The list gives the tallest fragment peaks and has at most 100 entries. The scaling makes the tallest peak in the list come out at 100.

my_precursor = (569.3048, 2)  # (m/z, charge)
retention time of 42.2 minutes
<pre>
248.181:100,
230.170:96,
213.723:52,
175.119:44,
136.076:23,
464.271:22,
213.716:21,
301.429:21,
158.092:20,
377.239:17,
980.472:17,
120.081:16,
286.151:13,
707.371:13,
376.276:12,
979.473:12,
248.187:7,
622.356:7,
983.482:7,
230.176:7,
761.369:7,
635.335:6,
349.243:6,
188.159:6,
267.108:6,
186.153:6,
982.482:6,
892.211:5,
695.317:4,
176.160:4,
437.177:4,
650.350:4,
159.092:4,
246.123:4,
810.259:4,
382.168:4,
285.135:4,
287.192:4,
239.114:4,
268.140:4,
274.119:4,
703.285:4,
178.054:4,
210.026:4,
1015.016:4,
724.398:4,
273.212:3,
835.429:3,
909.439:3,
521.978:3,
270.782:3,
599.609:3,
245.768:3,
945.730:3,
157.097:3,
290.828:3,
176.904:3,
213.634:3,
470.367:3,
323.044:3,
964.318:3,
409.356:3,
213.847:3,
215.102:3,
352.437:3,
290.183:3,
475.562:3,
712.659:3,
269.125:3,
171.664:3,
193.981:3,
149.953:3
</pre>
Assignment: [+229.1629]-FSWGQQR (confidence 95%)
Modifications: a TMT 6/10/11-plex tag on the N-terminus
Precursor mass error: +1.8 ppm
Intensity explained: 38%
Cleavages seen: 6 of 6
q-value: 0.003
Protein match: Ubiquitin carboxyl-terminal hydrolase 20 (Usp20, Q8C6M1)
Order not shown by the fragments: none
Fragment assignments: {"175.119": "y1 +R", "761.369": "y6", "377.239": "b1 +[+229.1629]-F", "464.271": "b2 +S", "650.350": "b3 +W", "707.371": "b4 +G", "835.429": "b5 +Q", "158.092": "y1-NH3", "286.151": "y2-NH3", "349.243": "a1", "622.356": "a3", "120.081": "immonium F", "159.092": "immonium W", "230.170": "intact tag"}

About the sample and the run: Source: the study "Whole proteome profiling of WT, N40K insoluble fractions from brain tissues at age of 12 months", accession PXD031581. Species: Mus musculus. Conditions of this sample: run type: fraction series; material: hippocampus; time: 12 months of age; extract: RIPA-insoluble fraction (8 M urea, 2% SDS); tmt mix: wild type and N40K transgenic; fraction: 25. Digestion protease: trypsin. Precursors were fragmented using HCD; instrument: Q Exactive HF.